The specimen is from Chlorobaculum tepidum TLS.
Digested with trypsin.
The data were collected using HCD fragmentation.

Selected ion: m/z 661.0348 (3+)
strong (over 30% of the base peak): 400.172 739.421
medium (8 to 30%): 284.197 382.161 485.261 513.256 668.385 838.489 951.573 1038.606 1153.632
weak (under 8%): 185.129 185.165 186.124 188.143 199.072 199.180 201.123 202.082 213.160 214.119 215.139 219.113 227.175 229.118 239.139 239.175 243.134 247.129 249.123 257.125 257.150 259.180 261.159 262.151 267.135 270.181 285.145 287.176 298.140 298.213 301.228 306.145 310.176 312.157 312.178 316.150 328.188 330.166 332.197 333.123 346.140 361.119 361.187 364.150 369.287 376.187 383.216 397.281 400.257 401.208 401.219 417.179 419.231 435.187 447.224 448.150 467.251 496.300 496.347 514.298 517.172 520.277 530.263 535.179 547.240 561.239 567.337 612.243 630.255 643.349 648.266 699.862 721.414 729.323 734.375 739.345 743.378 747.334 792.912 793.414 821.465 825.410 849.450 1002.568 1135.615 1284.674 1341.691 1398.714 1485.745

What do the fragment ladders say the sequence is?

The precursor's neutral mass is 1980.083 Da, given m/z 661.0348 and charge 3+.

The y-ion series, read from the C-terminus, with a start of 19.018 (water plus a proton):
y2 312.178: +293.160 = a gap, perhaps H + R
y3 383.216: +71.038 = A
y4 496.300: +113.084 = L/I
y5 567.337: +71.037 = A
y6 668.385: +101.048 = T
y7 739.421: +71.036 = A
y8 838.489: +99.068 = V
y9 951.573: +113.084 = L/I
y10 1038.606: +87.033 = S
y11 1153.632: +115.026 = D
y12 1284.674: +131.042 = M
y13 1341.691: +57.017 = G
y14 1398.714: +57.023 = G
y15 1485.745: +87.031 = S
Mass difference, last y ion to MH+: 495.34 = an unread stretch

b series read N-terminus first; origin at a proton (1.007):
b ion 284.197: +283.190 = an unread stretch
b ion 397.281: +113.084 = L/I
b ion 496.347: +99.066 = V

That gives {283.190}LVSGGMDSLVATALA{293.160}; these steps do not settle the rest. L stands for leucine or isoleucine, which have the same mass.

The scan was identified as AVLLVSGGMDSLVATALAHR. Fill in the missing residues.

AVL weighs 283.190, for the gap of 283.190.
HR weighs 293.160, for the gap of 293.160.
Its calculated mass is 1980.083 Da, and the precursor gives 1980.083.

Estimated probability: 99%
Fragment ions:
ion	m/z
internal-SGG	202.08
b3	284.20
internal-DSL-H2O	298.14
y2	312.18
internal-DSL	316.15
internal-SGGM	333.12
internal-GGMD	361.12
a4	369.29
y3	383.22
b4	397.28
y4	496.30
b5	496.35
y5	567.34
y6	668.39
y14++	699.86
y7-H2O	721.41
y15-H2O++	734.38
y7	739.42
y15++	743.38
y16++	792.91
y16++ 13C	793.41
y8-NH3	821.47
y8	838.49
y17++	849.45
y9	951.57
y10	1038.61
y11-H2O	1135.62
y11	1153.63
y12	1284.67
y13	1341.69
y14	1398.71
y15	1485.75